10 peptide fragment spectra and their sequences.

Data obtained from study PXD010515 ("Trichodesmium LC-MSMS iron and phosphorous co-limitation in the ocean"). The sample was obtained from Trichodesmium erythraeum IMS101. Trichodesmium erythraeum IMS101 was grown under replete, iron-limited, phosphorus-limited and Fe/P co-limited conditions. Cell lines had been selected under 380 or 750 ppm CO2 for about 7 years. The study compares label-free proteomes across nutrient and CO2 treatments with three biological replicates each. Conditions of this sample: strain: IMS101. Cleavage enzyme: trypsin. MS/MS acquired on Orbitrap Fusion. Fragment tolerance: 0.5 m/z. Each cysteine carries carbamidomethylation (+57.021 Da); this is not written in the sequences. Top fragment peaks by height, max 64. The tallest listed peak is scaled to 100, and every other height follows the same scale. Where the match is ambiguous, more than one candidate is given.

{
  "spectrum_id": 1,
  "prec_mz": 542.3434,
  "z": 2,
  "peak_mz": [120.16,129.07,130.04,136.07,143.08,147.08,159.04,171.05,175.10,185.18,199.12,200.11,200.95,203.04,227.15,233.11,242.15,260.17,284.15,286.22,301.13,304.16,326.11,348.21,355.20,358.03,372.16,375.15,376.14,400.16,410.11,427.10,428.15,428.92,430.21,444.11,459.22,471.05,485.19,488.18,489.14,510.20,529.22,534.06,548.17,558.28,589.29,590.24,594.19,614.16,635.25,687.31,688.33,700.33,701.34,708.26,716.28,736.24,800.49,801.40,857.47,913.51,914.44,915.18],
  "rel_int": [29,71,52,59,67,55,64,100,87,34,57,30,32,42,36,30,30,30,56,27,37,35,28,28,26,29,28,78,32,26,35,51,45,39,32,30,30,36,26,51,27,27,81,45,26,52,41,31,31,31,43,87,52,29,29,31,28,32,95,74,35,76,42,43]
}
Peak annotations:
  171.05 b2
  800.49 y7
  687.31 y6
  913.51 y8
  129.07 y1-H2O
  143.08 a2
  284.15 b3
  147.08 y1
  558.28 y5
  914.44 y8 M+1
  430.21 y4
  242.15 y2-H2O
  260.17 y2
  355.20 y3-H2O
Candidate peptides:
- VALLEQGILK (99%)
Chemical formula: C50H90N12O14
Source protein: FAD dependent oxidoreductase (Tery_0494, Q118X4)
Order not shown by the fragments: V1-A2, G7-I8

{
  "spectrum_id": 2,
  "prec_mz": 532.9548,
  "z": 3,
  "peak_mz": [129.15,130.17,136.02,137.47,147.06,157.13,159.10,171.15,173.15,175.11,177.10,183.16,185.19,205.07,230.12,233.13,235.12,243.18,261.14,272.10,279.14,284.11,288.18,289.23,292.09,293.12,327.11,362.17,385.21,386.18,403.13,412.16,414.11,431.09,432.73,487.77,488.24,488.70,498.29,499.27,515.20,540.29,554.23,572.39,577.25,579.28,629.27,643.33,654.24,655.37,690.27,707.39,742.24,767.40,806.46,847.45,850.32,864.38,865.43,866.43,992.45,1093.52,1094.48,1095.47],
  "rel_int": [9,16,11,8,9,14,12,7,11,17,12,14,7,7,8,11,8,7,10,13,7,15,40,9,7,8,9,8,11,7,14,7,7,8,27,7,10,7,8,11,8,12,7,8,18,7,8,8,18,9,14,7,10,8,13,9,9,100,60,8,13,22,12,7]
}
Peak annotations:
  864.38 y7
  865.43 y7 M+1
  288.18 y2
  432.73 y7^2
  1093.52 y9
  654.24 y5
  577.25 a6
  175.11 y1
  157.13 b2 or y1-H2O
  403.13 y3
  992.45 y8
  540.29 y4
  1094.48 y9 M+1
  385.21 y3-H2O
  767.40 y6
  487.77 y8-H2O^2
Candidate peptides:
- VGFSLTQPLNHDLR (99%)
Chemical formula: C71H113N21O21
Source protein: Toll-Interleukin receptor (Tery_4264, Q10WW3)
Order not shown by the fragments: V1-L5

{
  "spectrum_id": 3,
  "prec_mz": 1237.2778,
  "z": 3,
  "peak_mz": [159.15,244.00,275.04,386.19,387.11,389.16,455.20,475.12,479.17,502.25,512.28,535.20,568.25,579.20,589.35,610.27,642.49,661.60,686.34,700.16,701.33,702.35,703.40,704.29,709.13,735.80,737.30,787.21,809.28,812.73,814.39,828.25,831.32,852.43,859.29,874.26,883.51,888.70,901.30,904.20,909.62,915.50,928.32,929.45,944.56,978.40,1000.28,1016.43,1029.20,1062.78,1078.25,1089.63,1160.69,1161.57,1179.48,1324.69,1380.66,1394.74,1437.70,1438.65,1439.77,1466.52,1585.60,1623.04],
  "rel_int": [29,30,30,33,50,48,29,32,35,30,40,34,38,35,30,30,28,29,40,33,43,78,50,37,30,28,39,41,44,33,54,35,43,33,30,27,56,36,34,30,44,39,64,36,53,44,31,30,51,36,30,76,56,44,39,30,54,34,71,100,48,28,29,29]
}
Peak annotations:
  1089.63 y10
  1437.70 y14
  928.32 b8-NH3
  1160.69 y11
  814.39 y7
  1380.66 y13
  389.16 y3
  1161.57 y11 M+1
  701.33 y6
  915.50 y8
  929.45 b8-NH3 M+1
  244.00 b2
  1016.43 b9
  502.25 y4
  159.15 immonium W
Candidate peptides:
- ENCSNLNIAESQEWLVTNGIGGYASSTIAQLLTR (90%)
Chemical formula: C158H253N45O56S
Source protein: Glycogen debranching enzyme, putative (Tery_2589, Q111N8)
Order not shown by the fragments: E1-N2, C3-A9, E10-I20, G22-Y23, A29-Q30, L32-R34

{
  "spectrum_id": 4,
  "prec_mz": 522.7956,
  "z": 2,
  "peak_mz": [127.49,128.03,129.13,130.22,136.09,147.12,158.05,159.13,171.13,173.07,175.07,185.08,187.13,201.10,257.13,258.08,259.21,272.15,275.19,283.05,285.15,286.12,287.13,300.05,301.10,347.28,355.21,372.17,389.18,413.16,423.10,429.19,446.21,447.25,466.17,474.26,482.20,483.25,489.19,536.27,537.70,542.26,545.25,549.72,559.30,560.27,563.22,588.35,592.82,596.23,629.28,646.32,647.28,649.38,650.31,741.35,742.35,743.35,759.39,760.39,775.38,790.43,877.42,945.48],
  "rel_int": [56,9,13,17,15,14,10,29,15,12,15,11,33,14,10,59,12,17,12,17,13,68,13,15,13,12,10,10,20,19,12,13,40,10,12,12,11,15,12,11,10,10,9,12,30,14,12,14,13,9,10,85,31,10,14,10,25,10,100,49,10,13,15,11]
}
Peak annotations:
  759.39 y7
  646.32 y6
  286.12 b2
  258.08 a2
  760.39 y7 M+1
  446.21 y4
  647.28 y6 M+1
  559.30 y5
  159.13 immonium W
  742.35 y7-NH3 or a7
  389.18 y3
  560.27 y5 M+1
  147.12 y1
  429.19 y4-NH3
  275.19 y2
  945.48 y8
  542.26 y5-NH3
  372.17 y3-NH3
  257.13 y2-H2O
  741.35 y7-H2O
  447.25 y4 M+1
  629.28 y6-NH3
Candidate peptides:
- VWLSLGNQK (99%)
Chemical formula: C48H77N13O13
Source protein: Glycosyl transferase, family 2 (Tery_2707, Q111C8)
Order not shown by the fragments: none

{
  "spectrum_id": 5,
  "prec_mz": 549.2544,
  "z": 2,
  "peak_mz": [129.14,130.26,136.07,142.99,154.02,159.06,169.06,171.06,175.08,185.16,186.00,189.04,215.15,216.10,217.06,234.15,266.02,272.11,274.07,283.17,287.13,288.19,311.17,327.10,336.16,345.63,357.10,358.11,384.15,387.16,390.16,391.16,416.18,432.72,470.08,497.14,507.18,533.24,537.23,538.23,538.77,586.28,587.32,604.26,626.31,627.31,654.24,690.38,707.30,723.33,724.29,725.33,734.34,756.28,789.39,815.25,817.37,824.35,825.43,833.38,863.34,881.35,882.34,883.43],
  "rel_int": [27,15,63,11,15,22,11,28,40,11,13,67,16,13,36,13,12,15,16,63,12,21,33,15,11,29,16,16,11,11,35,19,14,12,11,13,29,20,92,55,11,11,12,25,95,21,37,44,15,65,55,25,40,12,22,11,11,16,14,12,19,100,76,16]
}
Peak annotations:
  881.35 y7
  537.23 y4
  189.04 a2
  723.33 y5
  175.08 y1
  217.06 b2
  390.16 y3
  159.06 immonium W
  533.24 a5
  863.34 y7-H2O
  357.10 b4-H2O
  824.35 y6
  274.07 b3
Candidate peptides:
- SEGTWFSQR (99%)
Chemical formula: C48H68N14O16
Source protein: Chromophore lyase CpcS/CpeS 4 (cpcS4, Q10XA5)
Order not shown by the fragments: S1-E2, S7-Q8

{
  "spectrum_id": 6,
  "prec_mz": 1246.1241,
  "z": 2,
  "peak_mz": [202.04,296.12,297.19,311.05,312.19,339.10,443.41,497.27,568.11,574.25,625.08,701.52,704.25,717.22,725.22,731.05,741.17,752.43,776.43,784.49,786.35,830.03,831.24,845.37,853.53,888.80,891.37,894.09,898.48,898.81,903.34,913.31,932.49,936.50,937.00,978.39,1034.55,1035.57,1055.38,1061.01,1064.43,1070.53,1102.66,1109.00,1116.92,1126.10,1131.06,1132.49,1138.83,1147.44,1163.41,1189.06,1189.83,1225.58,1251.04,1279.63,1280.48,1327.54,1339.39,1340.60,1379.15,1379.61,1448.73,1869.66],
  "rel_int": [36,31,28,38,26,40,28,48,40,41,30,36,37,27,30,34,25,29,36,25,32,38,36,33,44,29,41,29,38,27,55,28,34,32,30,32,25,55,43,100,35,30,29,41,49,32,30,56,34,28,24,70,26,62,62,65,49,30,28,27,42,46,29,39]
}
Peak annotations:
  1279.63 y11
  1132.49 y10
  1280.48 y11 M+1
  932.49 y8
  845.37 y7
  717.22 y6
  741.17 b7-NH3
Candidate peptides:
- SLQAEQTQNLVFAESQAQETIR (90%)
Chemical formula: C105H171N31O39
Source protein: Uncharacterized protein (Tery_0292, Q119Q2)
Order not shown by the fragments: S1-V11, A13-E14, A17-R22

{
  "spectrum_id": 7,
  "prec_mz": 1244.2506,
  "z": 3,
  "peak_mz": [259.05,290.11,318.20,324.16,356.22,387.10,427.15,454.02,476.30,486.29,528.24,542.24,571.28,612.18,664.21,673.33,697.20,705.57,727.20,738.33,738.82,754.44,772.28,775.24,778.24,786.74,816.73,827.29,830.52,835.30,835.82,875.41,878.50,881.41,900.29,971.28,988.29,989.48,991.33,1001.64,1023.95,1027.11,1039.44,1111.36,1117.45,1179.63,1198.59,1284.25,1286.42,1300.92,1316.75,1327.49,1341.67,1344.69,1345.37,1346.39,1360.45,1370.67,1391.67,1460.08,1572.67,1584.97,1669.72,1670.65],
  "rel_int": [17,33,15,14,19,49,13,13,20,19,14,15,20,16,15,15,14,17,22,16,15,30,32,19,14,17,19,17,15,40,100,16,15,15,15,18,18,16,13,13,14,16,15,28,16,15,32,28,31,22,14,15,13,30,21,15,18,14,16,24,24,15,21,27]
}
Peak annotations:
  835.82 y14^2
  387.10 y6^2
  772.28 y6
  1344.69 b12
  754.44 b7
  1572.67 y13
  1669.72 y14
  571.28 y4
  875.41 b16^2
  1117.45 y19^2
  738.33 y12^2
  1179.63 b11-H2O
  542.24 b10^2
  900.29 y7
Candidate peptides:
- KLIDGQVEAENFPGYSVITPPEDEDSQNSNFYK (90%)
Chemical formula: C165H244N40O59
Source protein: DUF1868 domain-containing protein (Tery_0211, Q119X4)
Order not shown by the fragments: K1-V7, E8-E10, N11-F12, P13-G14, Y15-S16, V17-T19, E22-S26, N28-S29, N30-K33

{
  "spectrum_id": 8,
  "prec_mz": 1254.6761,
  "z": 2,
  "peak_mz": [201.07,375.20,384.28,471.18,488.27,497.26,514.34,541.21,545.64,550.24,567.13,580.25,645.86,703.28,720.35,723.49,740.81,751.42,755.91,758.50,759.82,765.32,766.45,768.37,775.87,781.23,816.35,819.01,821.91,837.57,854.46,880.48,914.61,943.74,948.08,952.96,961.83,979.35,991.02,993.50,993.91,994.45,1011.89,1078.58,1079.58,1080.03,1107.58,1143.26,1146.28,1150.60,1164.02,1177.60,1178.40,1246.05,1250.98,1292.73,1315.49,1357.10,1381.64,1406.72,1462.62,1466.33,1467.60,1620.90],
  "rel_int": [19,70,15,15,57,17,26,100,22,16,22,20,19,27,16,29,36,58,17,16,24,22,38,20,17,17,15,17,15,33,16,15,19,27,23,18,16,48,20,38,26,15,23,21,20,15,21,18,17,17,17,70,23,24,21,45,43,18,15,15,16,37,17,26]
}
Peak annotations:
  541.21 b5
  375.20 y3
  1177.60 b11
  751.42 b7
  488.27 y4
  993.50 b9
  723.49 a7
  1620.90 a16
  1078.58 a10
  758.50 y15^2
  471.18 y4-NH3
Candidate peptides:
- RALEAPLNQIANNSGVEGSVIVEK (90%)
Chemical formula: C107H182N32O37
Source protein: Chaperonin GroEL 1 (groEL1, Q119S1)
Order not shown by the fragments: R1-A5, P6-L7, N8-Q9, I10-A11, N12-V20, V22-K24

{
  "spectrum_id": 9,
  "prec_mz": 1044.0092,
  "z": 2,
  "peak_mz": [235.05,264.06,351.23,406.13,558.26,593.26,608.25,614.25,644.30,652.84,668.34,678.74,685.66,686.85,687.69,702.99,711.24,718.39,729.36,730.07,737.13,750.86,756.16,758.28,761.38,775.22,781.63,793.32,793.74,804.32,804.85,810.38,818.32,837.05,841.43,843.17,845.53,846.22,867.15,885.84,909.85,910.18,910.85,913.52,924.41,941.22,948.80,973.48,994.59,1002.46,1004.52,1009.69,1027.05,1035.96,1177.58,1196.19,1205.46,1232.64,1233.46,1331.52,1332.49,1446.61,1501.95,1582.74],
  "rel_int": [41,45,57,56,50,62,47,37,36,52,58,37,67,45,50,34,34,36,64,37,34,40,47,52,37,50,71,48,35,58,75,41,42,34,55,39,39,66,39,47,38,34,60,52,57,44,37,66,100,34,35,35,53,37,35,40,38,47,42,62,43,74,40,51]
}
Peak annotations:
  1331.52 y12
  406.13 b3
  841.43 y15^2
  1582.74 y14
  558.26 y5
  756.16 b6
  1232.64 y11
  1332.49 y12 M+1
  1233.46 y11 M+1
  1002.46 y9
Candidate peptides:
- IEYVHNVTETQTNPQTGR (90%)
Chemical formula: C88H139N27O32
Source protein: Lipoprotein (Tery_0260, Q119T0)
Order not shown by the fragments: I1-Y3, H5-N6, T8-E9, T10-N13, P14-R18

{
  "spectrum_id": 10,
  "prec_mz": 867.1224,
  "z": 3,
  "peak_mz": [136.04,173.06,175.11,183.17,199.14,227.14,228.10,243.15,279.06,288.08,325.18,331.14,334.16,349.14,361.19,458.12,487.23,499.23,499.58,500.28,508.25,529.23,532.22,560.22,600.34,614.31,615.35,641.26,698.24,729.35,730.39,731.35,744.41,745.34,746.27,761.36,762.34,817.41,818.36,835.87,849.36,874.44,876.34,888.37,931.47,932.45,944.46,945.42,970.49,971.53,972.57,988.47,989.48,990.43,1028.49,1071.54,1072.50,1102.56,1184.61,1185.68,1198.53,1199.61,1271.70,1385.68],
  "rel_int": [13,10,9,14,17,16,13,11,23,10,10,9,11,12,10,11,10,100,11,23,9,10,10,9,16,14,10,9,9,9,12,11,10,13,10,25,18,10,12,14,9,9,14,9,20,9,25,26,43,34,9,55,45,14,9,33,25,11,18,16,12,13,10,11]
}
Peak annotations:
  988.47 y9-NH3
  1071.54 b19^2
  1184.61 b21^2
  136.04 immonium Y
  458.12 y4
  532.22 b5-H2O
  361.19 y3
  175.11 y1
  641.26 y6-NH3
  888.37 y16^2
Candidate peptides:
- EGLSYFQKLSRSPTFVTTVPEGR (90%)
Chemical formula: C117H183N31O36
Source protein: Tetratricopeptide TPR_2 (Tery_2708, Q111C7)
Order not shown by the fragments: E1-Q7, K8-V19